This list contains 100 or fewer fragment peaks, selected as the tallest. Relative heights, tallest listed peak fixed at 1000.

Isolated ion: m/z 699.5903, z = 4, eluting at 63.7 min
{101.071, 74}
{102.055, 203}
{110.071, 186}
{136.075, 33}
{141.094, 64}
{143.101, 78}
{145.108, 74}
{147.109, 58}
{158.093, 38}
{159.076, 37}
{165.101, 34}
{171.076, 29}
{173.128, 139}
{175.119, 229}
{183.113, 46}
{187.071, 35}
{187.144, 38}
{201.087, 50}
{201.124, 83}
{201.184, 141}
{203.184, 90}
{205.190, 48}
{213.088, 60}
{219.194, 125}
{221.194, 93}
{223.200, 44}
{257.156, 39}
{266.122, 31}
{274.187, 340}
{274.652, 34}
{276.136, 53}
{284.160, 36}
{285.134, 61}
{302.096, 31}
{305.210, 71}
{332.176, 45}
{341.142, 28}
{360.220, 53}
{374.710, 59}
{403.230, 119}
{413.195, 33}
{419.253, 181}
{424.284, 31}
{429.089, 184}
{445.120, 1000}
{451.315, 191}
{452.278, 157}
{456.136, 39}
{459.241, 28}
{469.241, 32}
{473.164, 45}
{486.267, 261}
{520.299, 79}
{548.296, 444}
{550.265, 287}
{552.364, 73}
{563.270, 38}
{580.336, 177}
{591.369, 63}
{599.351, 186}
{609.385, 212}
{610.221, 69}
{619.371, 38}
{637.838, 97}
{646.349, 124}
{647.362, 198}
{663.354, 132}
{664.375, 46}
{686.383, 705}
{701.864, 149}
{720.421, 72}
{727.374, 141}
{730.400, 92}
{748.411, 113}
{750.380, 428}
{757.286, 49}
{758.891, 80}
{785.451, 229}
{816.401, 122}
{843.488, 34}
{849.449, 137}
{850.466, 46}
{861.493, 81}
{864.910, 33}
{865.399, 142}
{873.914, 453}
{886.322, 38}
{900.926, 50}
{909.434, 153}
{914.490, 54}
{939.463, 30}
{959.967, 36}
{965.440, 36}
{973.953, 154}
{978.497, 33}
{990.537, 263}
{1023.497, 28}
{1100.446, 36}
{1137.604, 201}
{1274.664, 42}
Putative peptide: [+304.2054]-NEVTLEFHQNDDAEVSLM[+15.9949]EVR
Probability correct: 99%
Modifications: an iTRAQ 8-plex tag on the N-terminus and oxidation on M18; Theoretical neutral mass: 2794.3386 Da; Explained intensity: 66%; Cleavages seen: 20 of 20; Precursor neutral mass: 2794.332 Da
Fragment matches:
175.119 → y(1)
274.187 → y(2)
403.230 → y(3)
550.265 → y(4)
663.354 → y(5)
332.176 → y(5)++
750.380 → y(6)
849.449 → y(7)
978.497 → y(8)
419.253 → b(1)
548.296 → b(2)
647.362 → b(3)
748.411 → b(4)
861.493 → b(5)
990.537 → b(6)
1137.604 → b(7)
1274.664 → b(8)
637.838 → b(8)++
701.864 → b(9)++
758.891 → b(10)++
816.401 → b(11)++
873.914 → b(12)++
909.434 → b(13)++
973.953 → b(14)++
1023.497 → b(15)++
158.093 → y(1)-NH3
257.156 → y(2)-NH3
486.267 → y(4)-CH4SO
599.351 → y(5)-CH4SO
686.383 → y(6)-CH4SO
785.451 → y(7)-CH4SO
914.490 → y(8)-CH4SO
730.400 → b(4)-H2O
843.488 → b(5)-H2O
864.910 → b(12)-H2O++
865.399 → b(12)-NH3++
900.926 → b(13)-NH3++
965.440 → b(14)-NH3++
520.299 → a(2)
619.371 → a(3)
720.421 → a(4)
159.076 → int(DA-CO)
173.128 → int(VT-CO)
183.113 → int(VT-H2O)
187.071 → int(DA)
201.087 → int(AE)
201.124 → int(VT)
266.122 → int(HQ)
285.134 → int(FH)
302.096 → int(DDA)
413.195 → int(FHQ)
473.164 → int(QNDD)
101.071 → Imm-Q
102.055 → Imm-E
110.071 → Imm-H
305.210 → cleaved tag
850.466 → y(7) isotope

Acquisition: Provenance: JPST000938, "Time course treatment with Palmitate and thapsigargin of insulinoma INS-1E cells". The sample analysed here came from Rattus rattus. Conditions of this sample: material: INS-1E insulinoma cells; strain: INS-1E. Peptides were generated by digestion with trypsin. The peptide ions were fragmented by HCD; the mass spectrometer was LTQ Orbitrap Velos.